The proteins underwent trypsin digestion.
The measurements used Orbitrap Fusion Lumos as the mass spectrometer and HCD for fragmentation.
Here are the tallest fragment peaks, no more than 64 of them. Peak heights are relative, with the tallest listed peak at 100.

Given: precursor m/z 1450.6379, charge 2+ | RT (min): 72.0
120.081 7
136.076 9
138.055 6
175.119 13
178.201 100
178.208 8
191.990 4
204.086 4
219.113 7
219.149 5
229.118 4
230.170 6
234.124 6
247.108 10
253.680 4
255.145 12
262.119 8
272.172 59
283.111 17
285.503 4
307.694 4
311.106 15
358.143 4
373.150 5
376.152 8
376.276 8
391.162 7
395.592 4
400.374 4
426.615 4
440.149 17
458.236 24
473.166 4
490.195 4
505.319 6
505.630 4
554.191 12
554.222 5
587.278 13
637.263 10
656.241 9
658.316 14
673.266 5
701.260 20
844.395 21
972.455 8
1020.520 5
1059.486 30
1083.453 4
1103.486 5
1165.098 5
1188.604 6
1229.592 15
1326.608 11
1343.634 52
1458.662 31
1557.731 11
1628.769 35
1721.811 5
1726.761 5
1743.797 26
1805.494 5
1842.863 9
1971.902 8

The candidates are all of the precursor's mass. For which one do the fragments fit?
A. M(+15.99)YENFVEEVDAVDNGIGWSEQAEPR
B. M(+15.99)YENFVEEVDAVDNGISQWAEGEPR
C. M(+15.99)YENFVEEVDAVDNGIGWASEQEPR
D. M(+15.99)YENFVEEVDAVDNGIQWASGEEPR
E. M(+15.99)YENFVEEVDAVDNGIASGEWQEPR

M(+15.99)YENFVEEVDAVDNGISQWAEGEPR, listed as B. In terms of matched b and y ions, the counts are 15 for A, 20 for B, 16 for C, 16 for D and 16 for E.

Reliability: 99%
Explained peaks:
| m/z | ion |
|---|---|
| 120.081 | immonium F |
| 136.076 | immonium Y |
| 175.119 | y1 |
| 229.118 | internal VE |
| 234.124 | internal NF-CO |
| 247.108 | b2-CH4SO |
| 255.145 | y2-NH3 |
| 262.119 | internal NF |
| 272.172 | y2 |
| 283.111 | a2 |
| 311.106 | b2 |
| 373.150 | internal ENF-H2O |
| 376.152 | b3-CH4SO |
| 391.162 | internal ENF |
| 440.149 | b3 |
| 458.236 | y4 |
| 490.195 | b4-CH4SO |
| 554.191 | b4 |
| 554.222 | internal YENF |
| 587.278 | y5 |
| 637.263 | b5-CH4SO |
| 658.316 | y6 |
| 673.266 | a5 |
| 701.260 | b5 |
| 844.395 | y7 |
| 972.455 | y8 |
| 1059.486 | y9 |
| 1229.592 | y11 |
| 1326.608 | y12-NH3 |
| 1343.634 | y12 |
| 1458.662 | y13 |
| 1557.731 | y14 |
| 1628.769 | y15 |
| 1726.761 | y16-NH3 |
| 1743.797 | y16 |
| 1842.863 | y17 |
| 1971.902 | y18 |